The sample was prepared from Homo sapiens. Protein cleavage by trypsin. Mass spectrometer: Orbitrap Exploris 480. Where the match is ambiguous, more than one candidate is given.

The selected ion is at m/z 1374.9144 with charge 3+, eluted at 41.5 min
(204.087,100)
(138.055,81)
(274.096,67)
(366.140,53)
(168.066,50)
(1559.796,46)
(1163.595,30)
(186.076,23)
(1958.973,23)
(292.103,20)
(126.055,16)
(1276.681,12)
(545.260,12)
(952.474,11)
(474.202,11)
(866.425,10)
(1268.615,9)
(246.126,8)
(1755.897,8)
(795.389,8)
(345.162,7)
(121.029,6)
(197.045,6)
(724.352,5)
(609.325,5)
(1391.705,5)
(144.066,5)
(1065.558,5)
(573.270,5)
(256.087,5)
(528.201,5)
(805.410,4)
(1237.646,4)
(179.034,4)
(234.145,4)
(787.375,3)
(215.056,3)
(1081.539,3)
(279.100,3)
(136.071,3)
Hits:
- YLGN[+2366.8253]ATAIFFLPDEGK (prob. 90%)
Mods: an N-glycan of composition HexNAc4Hex6NeuAc2 on N4; Precursor error: +2.0 ppm; Precursor neutral mass: 4121.721 Da; Order not shown by the fragments: Y1-A5, T6-A7, F10-L11, P12-K16
Matched peaks: 204.087 -> HexNAc oxonium; 138.055 -> HexNAc fragment oxonium; 274.096 -> NeuAc-H2O oxonium; 366.140 -> HexHexNAc oxonium; 168.066 -> HexNAc-2H2O oxonium; 186.076 -> HexNAc-H2O oxonium; 1958.973 -> Y1; 292.103 -> NeuAc oxonium; 545.260 -> y5; 952.474 -> y8; 1755.897 -> Y0; 144.066 -> HexNAc fragment oxonium; 1065.558 -> y9; 528.201 -> Hex2HexNAc oxonium; 805.410 -> y7; 1237.646 -> y11; 1081.539 -> b10-NH3